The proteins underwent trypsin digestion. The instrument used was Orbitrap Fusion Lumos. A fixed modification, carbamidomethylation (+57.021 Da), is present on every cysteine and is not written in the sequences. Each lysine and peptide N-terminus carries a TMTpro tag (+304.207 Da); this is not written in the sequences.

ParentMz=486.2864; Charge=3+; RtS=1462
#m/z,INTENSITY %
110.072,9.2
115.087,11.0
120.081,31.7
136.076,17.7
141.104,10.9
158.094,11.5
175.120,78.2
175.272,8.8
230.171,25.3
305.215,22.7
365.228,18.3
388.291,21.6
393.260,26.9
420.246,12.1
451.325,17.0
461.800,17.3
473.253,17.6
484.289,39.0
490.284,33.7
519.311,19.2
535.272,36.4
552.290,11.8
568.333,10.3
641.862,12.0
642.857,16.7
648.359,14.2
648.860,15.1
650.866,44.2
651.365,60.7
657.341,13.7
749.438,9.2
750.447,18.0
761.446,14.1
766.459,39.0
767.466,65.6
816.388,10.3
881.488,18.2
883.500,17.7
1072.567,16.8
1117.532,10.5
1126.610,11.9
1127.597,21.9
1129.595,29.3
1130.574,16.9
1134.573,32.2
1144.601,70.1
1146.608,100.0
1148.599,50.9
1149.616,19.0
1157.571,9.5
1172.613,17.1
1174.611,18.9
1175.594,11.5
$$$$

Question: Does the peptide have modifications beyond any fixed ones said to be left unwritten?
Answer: No, none.

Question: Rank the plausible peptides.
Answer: DDKPAFR
Assignment confidence: confident, 99%
Runners-up: none

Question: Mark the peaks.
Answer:
  175.120 y1
  490.284 y4
  461.800 y5^2
  519.311 y6^2
  420.246 b1
  535.272 b2
  484.289 b3^2
  568.333 b5^2
  641.862 b6^2
  158.094 y1-NH3
  473.253 y4-NH3
  120.081 immonium F
  305.215 whole tag